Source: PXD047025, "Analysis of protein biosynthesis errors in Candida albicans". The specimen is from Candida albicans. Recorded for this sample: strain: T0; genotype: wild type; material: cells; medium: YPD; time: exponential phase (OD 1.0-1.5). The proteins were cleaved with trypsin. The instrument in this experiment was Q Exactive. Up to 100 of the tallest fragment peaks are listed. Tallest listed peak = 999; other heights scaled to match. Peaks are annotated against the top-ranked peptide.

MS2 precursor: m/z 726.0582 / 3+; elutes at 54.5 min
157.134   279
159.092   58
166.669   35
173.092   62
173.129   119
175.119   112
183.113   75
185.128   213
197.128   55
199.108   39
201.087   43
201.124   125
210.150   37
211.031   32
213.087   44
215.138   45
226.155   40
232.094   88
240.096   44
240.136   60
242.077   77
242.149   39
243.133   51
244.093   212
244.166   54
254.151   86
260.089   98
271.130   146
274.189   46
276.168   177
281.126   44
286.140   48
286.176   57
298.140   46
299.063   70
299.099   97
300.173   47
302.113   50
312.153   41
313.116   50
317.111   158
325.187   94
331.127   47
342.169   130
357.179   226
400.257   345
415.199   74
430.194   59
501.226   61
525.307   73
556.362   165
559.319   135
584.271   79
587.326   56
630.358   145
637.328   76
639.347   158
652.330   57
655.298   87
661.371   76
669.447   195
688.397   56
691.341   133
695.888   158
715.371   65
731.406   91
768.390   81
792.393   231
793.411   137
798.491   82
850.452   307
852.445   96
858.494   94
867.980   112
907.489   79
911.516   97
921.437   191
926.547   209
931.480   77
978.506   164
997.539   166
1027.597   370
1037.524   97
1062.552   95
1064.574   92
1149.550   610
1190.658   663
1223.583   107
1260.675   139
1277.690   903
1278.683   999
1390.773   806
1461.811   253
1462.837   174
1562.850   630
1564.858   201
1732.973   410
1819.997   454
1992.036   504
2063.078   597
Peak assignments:
400.257	y(4)
556.362	y(5)
669.447	y(6)
798.491	y(7)
926.547	y(8)
1027.597	y(9)
1190.658	y(10)
1277.690	y(11)
639.347	y(11)(2+)
1390.773	y(12)
695.888	y(12)(2+)
1461.811	y(13)
731.406	y(13)(2+)
1562.850	y(14)
1732.973	y(16)
1819.997	y(17)
1992.036	y(18)
2063.078	y(19)
185.128	b(2)
357.179	b(3)
501.226	b(5)
715.371	b(7)
286.176	y(3)-17
587.326	y(10)-17(2+)
1260.675	y(11)-17
768.390	b(8)-18
157.134	a(2)
173.092	int TA
173.129	int LS-28
183.113	int LS-18
197.128	int LT-18
201.124	int LS
215.138	int LT
232.094	int D(cam)S-28
242.077	int D(cam)S-18
243.133	int EL
244.093	int AD(cam)
254.151	int PGV
260.089	int D(cam)S
299.099	int D(cam)SG-18
313.116	int AD(cam)S-18
317.111	int D(cam)SG
331.127	int AD(cam)S
430.194	int D(cam)SGL
1278.683	y(11) isotope
Putative peptide: IAD(cam)SGLTALSYTQELRPGVK (85%); or (cam)-IADSGLTALSYTQELRPGVK (5%)
The fragments leave the site open.
Molecular formula: C95H158N26O32; Calculated mass: 2175.1535 Da; Intensity explained: 65%; Bonds covered: 16 of 19; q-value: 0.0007; Measured neutral mass: 2175.153 Da; Order not shown by the fragments: P17-K20